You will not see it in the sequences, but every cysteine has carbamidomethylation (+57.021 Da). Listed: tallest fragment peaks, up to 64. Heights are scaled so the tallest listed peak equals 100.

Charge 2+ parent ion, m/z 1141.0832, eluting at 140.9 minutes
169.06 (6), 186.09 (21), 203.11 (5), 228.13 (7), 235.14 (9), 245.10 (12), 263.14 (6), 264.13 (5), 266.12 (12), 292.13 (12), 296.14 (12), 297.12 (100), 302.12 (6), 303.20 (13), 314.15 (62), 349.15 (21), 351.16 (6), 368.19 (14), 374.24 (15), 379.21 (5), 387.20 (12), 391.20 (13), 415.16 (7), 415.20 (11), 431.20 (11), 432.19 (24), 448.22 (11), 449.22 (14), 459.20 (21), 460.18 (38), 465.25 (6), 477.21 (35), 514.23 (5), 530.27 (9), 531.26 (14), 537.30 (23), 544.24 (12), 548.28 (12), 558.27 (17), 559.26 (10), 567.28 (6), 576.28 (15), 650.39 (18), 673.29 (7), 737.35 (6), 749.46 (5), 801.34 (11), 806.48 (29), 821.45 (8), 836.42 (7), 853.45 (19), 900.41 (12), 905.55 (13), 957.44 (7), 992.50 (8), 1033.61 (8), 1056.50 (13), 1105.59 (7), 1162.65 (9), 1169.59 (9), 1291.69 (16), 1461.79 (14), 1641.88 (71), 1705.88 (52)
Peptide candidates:
  QGQYVPM[Oxidation]GIEEQVGVIYAGVK (99%)
Elemental formula: C102H161N25O32S | Monoisotopic mass: 2280.1460 Da | Mass error: +2.6 ppm | Matched intensity: 79% | Bond coverage: 15 of 20 | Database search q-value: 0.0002 | Measured neutral mass: 2280.152 Da | Residues the ladder does not order: Q1-G2, P6-M7, G8-I9, G19-K21
Ions assigned:
169.06 6 b2-NH3
186.09 21 b2
203.11 5 ?
228.13 7 int. QV
235.14 9 int. YV-CO
245.10 12 int. PM[Oxidation]
263.14 6 int. YV
264.13 5 int. QY-CO
266.12 12 ?
292.13 12 int. QY
296.14 12 b3-H2O
297.12 100 b3-NH3
302.12 6 int. PM[Oxidation]G
303.20 13 y3
314.15 62 b3
349.15 21 int. GQY
351.16 6 ?
368.19 14 ?
374.24 15 y4
379.21 5 ?
387.20 12 ?
391.20 13 int. QYV
415.16 7 ?
415.20 11 int. PM[Oxidation]GI
431.20 11 ?
432.19 24 ?
448.22 11 int. GQYV
449.22 14 a4
459.20 21 b4-H2O
460.18 38 b4-NH3
465.25 6 ?
477.21 35 b4
514.23 5 ?
530.27 9 ?
531.26 14 ?
537.30 23 y5
544.24 12 int. PM[Oxidation]GIE
548.28 12 a5
558.27 17 b5-H2O
559.26 10 b5-NH3
567.28 6 ?
576.28 15 b5
650.39 18 y6
673.29 7 int. PM[Oxidation]GIEE
737.35 6 ?
749.46 5 y7
801.34 11 ?
806.48 29 y8
821.45 8 y16-CH4SO++
836.42 7 ?
853.45 19 y16++
900.41 12 ?
905.55 13 y9
957.44 7 ?
992.50 8 ?
1033.61 8 y10
1056.50 13 ?
1105.59 7 ?
1162.65 9 y11
1169.59 9 ?
1291.69 16 y12
1461.79 14 y14
1641.88 71 y16-CH4SO
1705.88 52 y16

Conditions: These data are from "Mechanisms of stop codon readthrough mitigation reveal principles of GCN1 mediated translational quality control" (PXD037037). Species listed for the study: Caenorhabditis elegans and Homo sapiens. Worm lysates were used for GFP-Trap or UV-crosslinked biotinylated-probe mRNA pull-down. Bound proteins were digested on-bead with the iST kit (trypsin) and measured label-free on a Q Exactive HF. Digestion of the proteins employed trypsin. Spectra from Q Exactive HF, fragmentation method HCD.